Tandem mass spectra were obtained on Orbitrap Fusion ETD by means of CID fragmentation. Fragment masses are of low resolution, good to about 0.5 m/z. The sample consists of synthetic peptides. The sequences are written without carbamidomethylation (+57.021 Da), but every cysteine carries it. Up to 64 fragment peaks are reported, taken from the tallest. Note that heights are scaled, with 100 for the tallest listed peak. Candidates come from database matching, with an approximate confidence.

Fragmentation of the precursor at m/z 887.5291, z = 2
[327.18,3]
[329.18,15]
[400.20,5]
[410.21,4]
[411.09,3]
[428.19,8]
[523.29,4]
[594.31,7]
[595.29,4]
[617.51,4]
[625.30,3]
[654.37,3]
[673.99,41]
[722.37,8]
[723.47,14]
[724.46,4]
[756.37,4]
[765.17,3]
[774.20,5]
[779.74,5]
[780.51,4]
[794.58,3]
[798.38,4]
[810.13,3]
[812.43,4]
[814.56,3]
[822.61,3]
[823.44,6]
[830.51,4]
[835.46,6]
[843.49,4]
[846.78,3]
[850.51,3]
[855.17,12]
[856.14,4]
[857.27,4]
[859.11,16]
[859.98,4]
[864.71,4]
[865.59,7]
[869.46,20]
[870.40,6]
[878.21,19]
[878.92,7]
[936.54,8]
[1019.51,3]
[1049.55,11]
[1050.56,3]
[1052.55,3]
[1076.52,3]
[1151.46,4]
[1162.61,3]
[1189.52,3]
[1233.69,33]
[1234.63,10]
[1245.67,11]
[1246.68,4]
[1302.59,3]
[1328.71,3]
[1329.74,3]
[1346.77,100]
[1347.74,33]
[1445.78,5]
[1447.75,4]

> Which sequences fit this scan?
VTINPSIITLKYGNLK
ID confidence: near certain

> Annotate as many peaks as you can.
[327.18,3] none
[329.18,15] none
[400.20,5] a4
[410.21,4] b4-H2O
[411.09,3] none
[428.19,8] b4
[523.29,4] none
[594.31,7] none
[595.29,4] none
[617.51,4] none
[625.30,3] y11^2
[654.37,3] none
[673.99,41] y12^2
[722.37,8] y6
[723.47,14] none
[724.46,4] none
[756.37,4] none
[765.17,3] none
[774.20,5] none
[779.74,5] none
[780.51,4] none
[794.58,3] none
[798.38,4] none
[810.13,3] none
[812.43,4] none
[814.56,3] none
[822.61,3] none
[823.44,6] none
[830.51,4] none
[835.46,6] y7
[843.49,4] none
[846.78,3] none
[850.51,3] none
[855.17,12] none
[856.14,4] none
[857.27,4] none
[859.11,16] none
[859.98,4] none
[864.71,4] none
[865.59,7] none
[869.46,20] none
[870.40,6] none
[878.21,19] precursor-H2O^2
[878.92,7] none
[936.54,8] y8
[1019.51,3] none
[1049.55,11] y9
[1050.56,3] y9 iso1
[1052.55,3] b10
[1076.52,3] none
[1151.46,4] none
[1162.61,3] none
[1189.52,3] none
[1233.69,33] none
[1234.63,10] none
[1245.67,11] none
[1246.68,4] none
[1302.59,3] none
[1328.71,3] y12-H2O
[1329.74,3] none
[1346.77,100] y12
[1347.74,33] y12 iso1
[1445.78,5] none
[1447.75,4] none

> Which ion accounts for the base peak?
m/z 1346.77, ion y12, the last 12 residues (PSIITLKYGNLK), charge 1+.

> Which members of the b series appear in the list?
b4 and b10.